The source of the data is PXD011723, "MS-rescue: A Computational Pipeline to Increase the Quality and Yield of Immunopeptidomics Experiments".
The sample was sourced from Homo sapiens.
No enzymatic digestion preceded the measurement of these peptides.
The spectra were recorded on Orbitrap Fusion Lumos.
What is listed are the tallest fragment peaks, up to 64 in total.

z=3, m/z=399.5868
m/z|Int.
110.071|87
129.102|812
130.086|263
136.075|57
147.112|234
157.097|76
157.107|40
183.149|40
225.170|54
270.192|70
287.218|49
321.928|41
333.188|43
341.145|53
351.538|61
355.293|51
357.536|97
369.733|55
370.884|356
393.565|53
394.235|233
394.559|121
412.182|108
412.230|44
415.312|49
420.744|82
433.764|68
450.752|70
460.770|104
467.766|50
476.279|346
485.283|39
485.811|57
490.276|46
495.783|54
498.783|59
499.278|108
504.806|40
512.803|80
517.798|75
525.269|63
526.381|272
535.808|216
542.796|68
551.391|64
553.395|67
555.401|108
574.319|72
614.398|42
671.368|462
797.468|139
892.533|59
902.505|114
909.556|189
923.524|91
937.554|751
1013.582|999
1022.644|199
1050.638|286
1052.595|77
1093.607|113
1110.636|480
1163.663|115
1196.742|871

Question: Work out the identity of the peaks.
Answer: y1 +K = 147.112, y5 = 574.319, y6 +P = 671.368, b2 +RL = 270.192, b4 +KK = 526.381, b6^2 +PD = 369.733, b7^2 +Q = 433.764, b8 +A = 937.554, b9 +I = 1050.638, y1-18 = 129.102, y1-17 = 130.086, y8-18 = 909.556, b8-17^2 = 460.770, a9 = 1022.644, p = 1196.742, int(PDQ) = 341.145, int(PDQA) = 412.182, int(PDQAI) = 525.269

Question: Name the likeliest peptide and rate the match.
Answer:
#1 RLKKPDQAIK (confidence 99%)